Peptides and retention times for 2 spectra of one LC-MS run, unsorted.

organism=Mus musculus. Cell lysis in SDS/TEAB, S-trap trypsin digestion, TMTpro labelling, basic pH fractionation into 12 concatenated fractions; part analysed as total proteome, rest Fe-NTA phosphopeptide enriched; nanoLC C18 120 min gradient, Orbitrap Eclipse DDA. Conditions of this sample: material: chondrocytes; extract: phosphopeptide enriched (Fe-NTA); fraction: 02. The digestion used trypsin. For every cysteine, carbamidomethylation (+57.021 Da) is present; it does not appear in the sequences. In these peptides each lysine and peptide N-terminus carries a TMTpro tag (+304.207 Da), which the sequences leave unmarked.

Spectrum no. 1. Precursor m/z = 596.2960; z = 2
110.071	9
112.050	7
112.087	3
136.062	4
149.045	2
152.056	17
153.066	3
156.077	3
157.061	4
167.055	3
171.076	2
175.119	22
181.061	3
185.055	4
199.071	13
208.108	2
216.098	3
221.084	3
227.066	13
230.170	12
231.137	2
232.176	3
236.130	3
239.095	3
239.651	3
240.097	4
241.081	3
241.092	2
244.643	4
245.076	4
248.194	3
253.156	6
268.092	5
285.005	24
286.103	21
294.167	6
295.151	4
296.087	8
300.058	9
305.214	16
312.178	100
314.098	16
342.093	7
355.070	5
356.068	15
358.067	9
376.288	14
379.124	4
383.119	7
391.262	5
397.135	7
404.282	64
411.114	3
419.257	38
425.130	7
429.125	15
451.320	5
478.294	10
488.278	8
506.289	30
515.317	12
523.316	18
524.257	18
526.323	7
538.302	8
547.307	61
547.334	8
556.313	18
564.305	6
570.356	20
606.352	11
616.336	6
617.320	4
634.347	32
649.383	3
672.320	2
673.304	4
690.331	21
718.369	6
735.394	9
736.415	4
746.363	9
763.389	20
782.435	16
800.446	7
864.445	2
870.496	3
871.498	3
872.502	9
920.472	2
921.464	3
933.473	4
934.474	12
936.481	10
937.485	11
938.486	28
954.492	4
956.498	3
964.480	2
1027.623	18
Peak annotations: 175.119 -> y1 +R; 312.178 -> y2 +H; 524.257 -> y4 +PD; 404.282 -> b1 +V; 294.167 -> y2-H2O; 295.151 -> y2-NH3; 690.331 -> y6-H3PO4; 570.356 -> b3-H3PO4; 782.435 -> b5-H3PO4; 376.288 -> a1; 547.307 -> p-H3PO4^2; 110.071 -> H immonium; 112.087 -> R-NH3 immonium; 305.214 -> whole tag
Peptide candidates:
1. VPS(ph)PDHR - 98%
RT (min): 37.1

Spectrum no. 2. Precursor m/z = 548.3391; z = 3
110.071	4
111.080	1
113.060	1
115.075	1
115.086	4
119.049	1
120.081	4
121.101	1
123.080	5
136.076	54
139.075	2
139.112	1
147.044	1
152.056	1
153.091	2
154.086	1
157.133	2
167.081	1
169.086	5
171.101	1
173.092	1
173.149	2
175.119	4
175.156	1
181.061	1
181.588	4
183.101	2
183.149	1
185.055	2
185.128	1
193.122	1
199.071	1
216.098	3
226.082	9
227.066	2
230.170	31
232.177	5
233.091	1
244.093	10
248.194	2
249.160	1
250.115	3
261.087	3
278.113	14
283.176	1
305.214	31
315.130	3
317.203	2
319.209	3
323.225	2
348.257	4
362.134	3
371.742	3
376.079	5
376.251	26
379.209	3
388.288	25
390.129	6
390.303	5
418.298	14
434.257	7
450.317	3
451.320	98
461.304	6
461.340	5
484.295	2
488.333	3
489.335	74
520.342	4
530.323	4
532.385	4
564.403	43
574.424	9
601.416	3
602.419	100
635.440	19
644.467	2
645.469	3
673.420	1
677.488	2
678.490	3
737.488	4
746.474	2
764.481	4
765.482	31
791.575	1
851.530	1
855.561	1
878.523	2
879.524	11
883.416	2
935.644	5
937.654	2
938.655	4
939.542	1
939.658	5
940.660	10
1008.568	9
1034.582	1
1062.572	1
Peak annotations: 451.320 -> y1 +K; 564.403 -> y2 +I; 635.440 -> y3 +A; 376.251 -> b1 +A; 489.335 -> b2 +L; 602.419 -> b3 +I; 1008.568 -> b7; 765.482 -> y4-NH3; 348.257 -> a1; 461.340 -> a2; 574.424 -> a3; 157.133 -> internal AI-CO; 185.128 -> internal AI; 120.081 -> F immonium; 305.214 -> whole tag
Peptide candidates:
1. ALIDSGFAIK - 95%
RT (min): 88.9